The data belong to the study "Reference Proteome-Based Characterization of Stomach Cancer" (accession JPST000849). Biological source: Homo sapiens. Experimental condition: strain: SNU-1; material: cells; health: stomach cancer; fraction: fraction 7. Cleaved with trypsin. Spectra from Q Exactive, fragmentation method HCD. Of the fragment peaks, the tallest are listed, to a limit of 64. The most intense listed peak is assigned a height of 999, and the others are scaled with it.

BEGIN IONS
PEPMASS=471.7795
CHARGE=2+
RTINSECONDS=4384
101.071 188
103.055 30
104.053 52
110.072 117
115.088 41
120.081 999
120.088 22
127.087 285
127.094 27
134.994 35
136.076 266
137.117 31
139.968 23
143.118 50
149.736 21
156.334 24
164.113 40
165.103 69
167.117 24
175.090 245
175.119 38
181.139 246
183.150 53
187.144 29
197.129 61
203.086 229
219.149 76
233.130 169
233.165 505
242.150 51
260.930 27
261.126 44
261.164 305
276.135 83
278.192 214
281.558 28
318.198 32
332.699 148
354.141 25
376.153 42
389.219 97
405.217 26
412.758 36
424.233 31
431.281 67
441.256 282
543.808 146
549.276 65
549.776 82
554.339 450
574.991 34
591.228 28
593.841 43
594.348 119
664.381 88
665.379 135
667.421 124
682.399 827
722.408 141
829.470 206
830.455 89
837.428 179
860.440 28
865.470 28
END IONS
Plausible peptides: {"LFQLYPR(+6.02)": 0.99}
Modified residues: a heavy SILAC label on R7
Calculated monoisotopic mass: 941.5430 Da
Intensity explained: 57%
Cleavages seen: 6 of 6
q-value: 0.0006
From protein: Large ribosomal subunit protein mL41 (MRPL41, Q8IXM3)
Location: 127-133
Protein's organism: Homo sapiens
Neutral mass: 941.544 Da
Fragment matches:
101.071 → Imm-Q
120.081 → Imm-F
136.076 → Imm-Y
164.113 → y1-NH3
181.139 → y1
233.130 → int. YP-CO
233.165 → a2
242.150 → int. QL
261.126 → int. YP
276.135 → int. FQ
278.192 → y2
389.219 → b3
405.217 → int. QLY
424.233 → y3-NH3
441.256 → y3
554.339 → y4
682.399 → y5
829.470 → y6